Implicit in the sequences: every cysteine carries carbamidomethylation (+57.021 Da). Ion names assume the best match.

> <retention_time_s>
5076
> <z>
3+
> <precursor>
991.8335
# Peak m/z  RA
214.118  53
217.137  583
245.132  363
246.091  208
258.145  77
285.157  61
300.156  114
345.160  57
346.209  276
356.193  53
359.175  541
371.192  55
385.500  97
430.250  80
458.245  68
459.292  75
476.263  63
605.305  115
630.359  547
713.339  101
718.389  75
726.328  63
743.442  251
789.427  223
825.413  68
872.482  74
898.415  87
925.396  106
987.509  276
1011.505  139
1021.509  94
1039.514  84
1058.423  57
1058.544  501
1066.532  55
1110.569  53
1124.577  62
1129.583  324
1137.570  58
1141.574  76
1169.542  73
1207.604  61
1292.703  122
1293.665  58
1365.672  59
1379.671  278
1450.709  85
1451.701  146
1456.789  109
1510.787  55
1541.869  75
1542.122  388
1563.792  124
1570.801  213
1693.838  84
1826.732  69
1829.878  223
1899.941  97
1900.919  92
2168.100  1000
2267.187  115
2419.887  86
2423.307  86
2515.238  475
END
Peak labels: 346.209: y3 +AQK | 459.292: y4 +I | 630.359: y6 +GN | 743.442: y7 +I | 872.482: y8 +E | 987.509: y9 +D | 1058.544: y10 +A | 1129.583: y11 +A | 1379.671: y13 +SY | 1450.709: y14 +A | 1563.792: y15 +L | 1829.878: y17 +HE | 1900.919: y18 +A | 2168.100: y21 +PGI | 1141.574: y22++ +N | 245.132: b2 +LM | 359.175: b3 +N | 458.245: b4 +V | 258.145: y2-NH3 | 217.137: a2 | 430.250: a4 | 214.118: int NV | 246.091: int MN | 285.157: int IGN | 300.156: int EIG | 345.160: int MNV | 356.193: int GNIA | 476.263: int PGIAH | 605.305: int PGIAHE | 1451.701: y14 isotope
Proposed peptide: LMNVSFNPGIAHELASYAADEIGNIAQK (confident)
PTMs: none
Matched intensity: 65%
Backbone bonds with an ion: 18 of 27
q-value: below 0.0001
Source protein: TldD/PmbA family protein (FUT82_12645, A0A0B7GX77)
Order not shown by the fragments: L1-M2, S5-F6, P8-I10, H12-E13, S16-Y17, G23-N24, A26-K28

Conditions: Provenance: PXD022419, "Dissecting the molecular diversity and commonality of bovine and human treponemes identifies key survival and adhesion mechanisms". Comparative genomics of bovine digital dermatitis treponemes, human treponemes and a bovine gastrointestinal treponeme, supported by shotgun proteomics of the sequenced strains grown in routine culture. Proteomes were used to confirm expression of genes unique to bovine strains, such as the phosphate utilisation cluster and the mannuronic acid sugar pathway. Sample details: organism: Treponema phagedenis; material: cell pellet. Digest: trypsin. Instrument = Q Exactive.